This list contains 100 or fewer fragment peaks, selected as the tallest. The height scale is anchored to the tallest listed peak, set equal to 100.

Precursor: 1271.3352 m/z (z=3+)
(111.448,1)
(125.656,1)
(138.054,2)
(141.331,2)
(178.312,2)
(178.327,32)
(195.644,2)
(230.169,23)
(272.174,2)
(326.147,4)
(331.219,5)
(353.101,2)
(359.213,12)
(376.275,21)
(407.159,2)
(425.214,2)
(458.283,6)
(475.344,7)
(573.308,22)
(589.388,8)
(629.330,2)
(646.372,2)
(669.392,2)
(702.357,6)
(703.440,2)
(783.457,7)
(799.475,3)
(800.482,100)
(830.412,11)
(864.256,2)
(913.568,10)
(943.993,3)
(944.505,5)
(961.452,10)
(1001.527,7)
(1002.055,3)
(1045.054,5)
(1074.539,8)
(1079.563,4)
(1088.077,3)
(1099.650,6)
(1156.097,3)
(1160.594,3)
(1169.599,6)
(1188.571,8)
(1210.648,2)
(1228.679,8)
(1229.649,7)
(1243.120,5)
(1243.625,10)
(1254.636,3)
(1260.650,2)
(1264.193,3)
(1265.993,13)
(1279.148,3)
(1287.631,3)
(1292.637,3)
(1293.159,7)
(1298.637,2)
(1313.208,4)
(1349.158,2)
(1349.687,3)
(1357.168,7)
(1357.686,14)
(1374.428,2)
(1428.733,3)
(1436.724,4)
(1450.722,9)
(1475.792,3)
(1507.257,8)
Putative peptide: [TMT6plex]-EVDEQMLNVQNK[TMT6plex]NSSYFVEWIPNNVK[TMT6plex] (firm, 99%)
Modified residues: a TMT 6/10/11-plex tag on the N-terminus, a TMT 6/10/11-plex tag on K12 and a TMT 6/10/11-plex tag on K26 | Chemical formula: C162[13C]12H270N39[15N]3O51S | Monoisotopic mass: 3810.9859 Da | Error: -0.6 ppm | Matched intensity: 66% | Backbone bonds with an ion: 21 of 25 | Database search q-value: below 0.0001 | Precursor neutral mass: 3810.984 Da
Assigned peaks: y1 +K[TMT6plex] 376.275; y2 +V 475.344; y3 +N 589.388; y4 +N 703.440; y5 +P 800.482; y6 +I 913.568; y7 +W 1099.650; y8 +E 1228.679; b1 +[TMT6plex]-E 359.213; b2 +V 458.283; b3 +D 573.308; b4 +E 702.357; b5 +Q 830.412; b6 +M 961.452; b7 +L 1074.539; b8 +N 1188.571; b9 +V 1287.631; b12^2 +QNK[TMT6plex] 943.993; b15^2 +NSS 1088.077; b16^2 +Y 1169.599; b17^2 +F 1243.120; b18^2 +V 1292.637; b19^2 +E 1357.168; y5-NH3 783.457; b15-NH3^2 1079.563; b16-H2O^2 1160.594; a1 331.219; internal-PNN 326.147; internal-PNNV 425.214; internal-K[TMT6plex]NSS 646.372; intact tag 230.169; b17^2 isotope 1243.625

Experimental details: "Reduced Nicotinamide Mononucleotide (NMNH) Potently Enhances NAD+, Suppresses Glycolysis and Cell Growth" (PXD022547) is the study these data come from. The origin of the sample is Homo sapiens. Experimental condition: material: cultured cells. The digestion used trypsin. Fragmentation: HCD; instrument: Orbitrap Fusion Lumos.